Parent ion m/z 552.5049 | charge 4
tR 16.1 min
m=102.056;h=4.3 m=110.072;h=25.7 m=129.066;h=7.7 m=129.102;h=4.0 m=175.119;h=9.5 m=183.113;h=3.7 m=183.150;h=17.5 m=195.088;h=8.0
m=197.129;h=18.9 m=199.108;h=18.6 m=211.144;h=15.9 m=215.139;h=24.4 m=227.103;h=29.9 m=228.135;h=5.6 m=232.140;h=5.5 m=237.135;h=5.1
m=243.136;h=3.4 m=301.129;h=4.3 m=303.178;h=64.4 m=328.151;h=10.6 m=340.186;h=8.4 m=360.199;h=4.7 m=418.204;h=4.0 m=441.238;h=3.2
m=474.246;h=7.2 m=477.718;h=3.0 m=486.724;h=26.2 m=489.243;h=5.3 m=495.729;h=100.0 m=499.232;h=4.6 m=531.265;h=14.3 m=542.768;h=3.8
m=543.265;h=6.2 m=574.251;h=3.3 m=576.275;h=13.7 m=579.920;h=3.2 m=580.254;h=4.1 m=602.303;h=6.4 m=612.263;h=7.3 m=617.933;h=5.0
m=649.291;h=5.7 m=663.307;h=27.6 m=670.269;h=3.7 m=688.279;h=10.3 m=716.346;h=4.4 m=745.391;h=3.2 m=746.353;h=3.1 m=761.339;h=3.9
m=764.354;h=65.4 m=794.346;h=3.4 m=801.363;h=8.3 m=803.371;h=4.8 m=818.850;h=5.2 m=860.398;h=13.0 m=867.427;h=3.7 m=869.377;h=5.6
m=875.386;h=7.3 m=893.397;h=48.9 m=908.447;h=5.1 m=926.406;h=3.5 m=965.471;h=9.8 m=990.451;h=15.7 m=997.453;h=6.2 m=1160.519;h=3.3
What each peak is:
175.119 y1 +R
232.140 y2 +G
360.199 y3 +Q
474.246 y4 +N
531.265 y5 +G
602.303 y6 +A
716.346 y7 +N
803.371 y8 +S
860.398 y9 +G
997.453 y10 +H
499.232 y10++
1160.519 y11 +Y
649.291 y12++ +H
761.339 y14++ +SH
818.850 y15++ +D
869.377 y16++ +T
579.920 y16+++
926.406 y17++ +N
617.933 y17+++
243.136 b2 +EI
893.397 b8-NH3
794.346 b14-H2O++
102.056 a1
215.139 a2
110.072 immonium H
580.254 y16+++ iso1
Proposed peptides:
1. EILNTDSHHYHGSNAGNQGR, probability 0.99
PTMs: none; Molecular formula: C90H135N33O33; Calculated mass: 2205.9900 Da; Explained intensity: 29%; Cleavages seen: 17 of 19; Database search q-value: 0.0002; Stretches of unproven order: E1-I2, S7-H8

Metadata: Protein cleavage by trypsin. The experiment used Q Exactive as its mass spectrometer.